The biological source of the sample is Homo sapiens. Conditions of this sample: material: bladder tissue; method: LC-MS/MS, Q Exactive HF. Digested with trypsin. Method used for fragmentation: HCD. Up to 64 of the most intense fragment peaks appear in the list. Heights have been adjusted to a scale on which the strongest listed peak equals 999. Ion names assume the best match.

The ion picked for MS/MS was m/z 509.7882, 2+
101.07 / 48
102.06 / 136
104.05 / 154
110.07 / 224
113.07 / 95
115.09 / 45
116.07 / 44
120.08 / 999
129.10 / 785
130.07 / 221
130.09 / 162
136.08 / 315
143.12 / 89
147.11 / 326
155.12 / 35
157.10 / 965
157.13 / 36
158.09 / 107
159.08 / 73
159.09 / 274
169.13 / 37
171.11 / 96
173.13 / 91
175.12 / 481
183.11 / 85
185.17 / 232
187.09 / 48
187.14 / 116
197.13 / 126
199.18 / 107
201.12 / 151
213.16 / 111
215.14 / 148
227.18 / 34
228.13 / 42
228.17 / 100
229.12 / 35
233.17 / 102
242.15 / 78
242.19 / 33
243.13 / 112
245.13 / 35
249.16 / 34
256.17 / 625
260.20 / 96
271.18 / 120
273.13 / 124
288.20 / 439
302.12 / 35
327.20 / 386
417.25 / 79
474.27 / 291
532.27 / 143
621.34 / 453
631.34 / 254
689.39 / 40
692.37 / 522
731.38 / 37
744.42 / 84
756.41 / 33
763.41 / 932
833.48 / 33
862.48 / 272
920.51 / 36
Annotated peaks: {"175.12": "y1+", "288.20": "y2+", "417.25": "y3+", "474.27": "y4+", "621.34": "y5+", "692.37": "y6+", "763.41": "y7+", "862.48": "y8+", "157.10": "b1+", "256.17": "b2+", "327.20": "b3+", "158.09": "y1-NH3+", "271.18": "y2-NH3+", "129.10": "a1+", "228.17": "a2+", "143.12": "int(VA-CO)", "171.11": "int(VA)", "215.14": "int(EL-CO)", "242.15": "int(VAA)", "243.13": "int(EL)", "102.06": "imm. E", "120.08": "imm. F"}
Putative IDs:
1) [+43.0058]-LVAAFGELR [very high, 99%]
Mass error: +1.1 ppm
Backbone bonds with an ion: 8 of 8
Precursor neutral mass: 1017.562 Da
Residues whose order the peaks leave open: none